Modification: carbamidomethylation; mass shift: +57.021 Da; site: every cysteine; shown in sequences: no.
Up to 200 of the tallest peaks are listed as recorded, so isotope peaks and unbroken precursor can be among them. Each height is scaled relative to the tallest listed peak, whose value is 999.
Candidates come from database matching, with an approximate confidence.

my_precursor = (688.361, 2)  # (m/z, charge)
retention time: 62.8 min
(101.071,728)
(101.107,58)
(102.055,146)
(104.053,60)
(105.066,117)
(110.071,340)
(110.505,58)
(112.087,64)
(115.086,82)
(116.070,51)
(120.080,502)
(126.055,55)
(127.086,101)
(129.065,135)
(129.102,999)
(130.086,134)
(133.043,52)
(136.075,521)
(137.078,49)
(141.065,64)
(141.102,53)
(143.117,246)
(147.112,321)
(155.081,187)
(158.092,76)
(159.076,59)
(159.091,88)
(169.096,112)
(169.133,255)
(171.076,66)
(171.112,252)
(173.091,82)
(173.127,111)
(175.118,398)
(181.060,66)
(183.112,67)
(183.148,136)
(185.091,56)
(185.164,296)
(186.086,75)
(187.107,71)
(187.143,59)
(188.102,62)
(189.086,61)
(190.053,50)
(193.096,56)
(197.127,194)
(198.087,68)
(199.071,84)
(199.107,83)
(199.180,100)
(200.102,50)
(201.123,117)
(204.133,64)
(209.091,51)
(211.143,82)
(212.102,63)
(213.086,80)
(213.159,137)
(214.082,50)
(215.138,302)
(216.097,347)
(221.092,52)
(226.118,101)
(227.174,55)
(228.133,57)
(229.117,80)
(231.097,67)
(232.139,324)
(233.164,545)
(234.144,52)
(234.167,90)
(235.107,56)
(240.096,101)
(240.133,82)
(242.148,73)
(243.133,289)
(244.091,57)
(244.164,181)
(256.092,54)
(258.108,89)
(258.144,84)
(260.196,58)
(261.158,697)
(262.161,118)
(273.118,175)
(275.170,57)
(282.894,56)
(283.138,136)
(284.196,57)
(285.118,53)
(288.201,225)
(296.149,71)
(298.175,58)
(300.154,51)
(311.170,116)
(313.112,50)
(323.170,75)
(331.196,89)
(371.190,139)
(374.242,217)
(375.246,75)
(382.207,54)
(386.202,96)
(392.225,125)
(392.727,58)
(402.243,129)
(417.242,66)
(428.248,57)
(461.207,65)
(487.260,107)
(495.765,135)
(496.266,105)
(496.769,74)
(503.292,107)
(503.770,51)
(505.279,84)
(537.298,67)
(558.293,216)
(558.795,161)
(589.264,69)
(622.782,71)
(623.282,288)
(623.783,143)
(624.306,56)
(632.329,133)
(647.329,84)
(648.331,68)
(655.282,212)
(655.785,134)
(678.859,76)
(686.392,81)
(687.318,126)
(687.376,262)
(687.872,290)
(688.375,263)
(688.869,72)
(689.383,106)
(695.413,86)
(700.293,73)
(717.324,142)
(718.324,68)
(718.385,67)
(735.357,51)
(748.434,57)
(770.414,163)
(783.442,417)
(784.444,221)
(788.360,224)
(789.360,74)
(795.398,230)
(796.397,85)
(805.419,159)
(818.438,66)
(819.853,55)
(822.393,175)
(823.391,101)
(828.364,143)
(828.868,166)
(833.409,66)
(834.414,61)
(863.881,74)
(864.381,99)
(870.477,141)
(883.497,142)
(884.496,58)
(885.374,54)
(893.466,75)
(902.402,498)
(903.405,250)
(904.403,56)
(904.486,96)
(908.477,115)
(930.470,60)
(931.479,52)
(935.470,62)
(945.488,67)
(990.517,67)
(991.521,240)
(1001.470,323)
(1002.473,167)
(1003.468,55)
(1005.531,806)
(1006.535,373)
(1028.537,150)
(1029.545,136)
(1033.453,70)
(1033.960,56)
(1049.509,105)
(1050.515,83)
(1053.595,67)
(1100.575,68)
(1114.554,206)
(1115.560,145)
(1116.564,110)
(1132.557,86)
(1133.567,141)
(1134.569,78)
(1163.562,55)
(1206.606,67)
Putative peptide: LEQPLYETVQR
Confidence: 98%
Intensity explained: 18%; From protein: Dihydrouridine synthase 2 (DUS2, A0A671U1T7); Location: 384-394; Protein's organism: Sparus aurata; Order taken from the database: L1-E2, V9-Q10
Interpreted peaks:
mz,ion
175.118,y1
402.243,y3
503.292,y4
632.329,y5
795.398,y6
908.477,y7
1005.531,y8
243.133,b2
371.190,b3
158.092,y1-NH3
558.293,y9-H2O^2
215.138,a2
101.071,imm. Q
102.055,imm. E
112.087,imm. R-NH3
136.075,imm. Y
137.078,imm. Y 13C
558.795,y9-H2O^2 13C
796.397,y6 13C
1006.535,y8 13C
Probable co-eluting peptide: FLIVNAQQNDGR/2 at m/z 687.86, with y2 232.139, b2 261.158, b3 374.242, y4 461.207, y5 589.264, y6 717.324, y7 788.360, y8 902.402, y9 1001.470, y10 1114.554

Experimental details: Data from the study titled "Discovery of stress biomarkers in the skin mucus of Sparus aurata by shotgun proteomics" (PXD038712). The sample comes from Sparus aurata. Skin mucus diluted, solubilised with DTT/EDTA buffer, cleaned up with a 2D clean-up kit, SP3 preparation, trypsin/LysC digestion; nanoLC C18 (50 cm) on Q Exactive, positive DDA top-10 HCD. Sample details: material: skin mucus; treatment: hypoxia. Enzymatic digestion was performed using trypsin. The measurements were made on Q Exactive.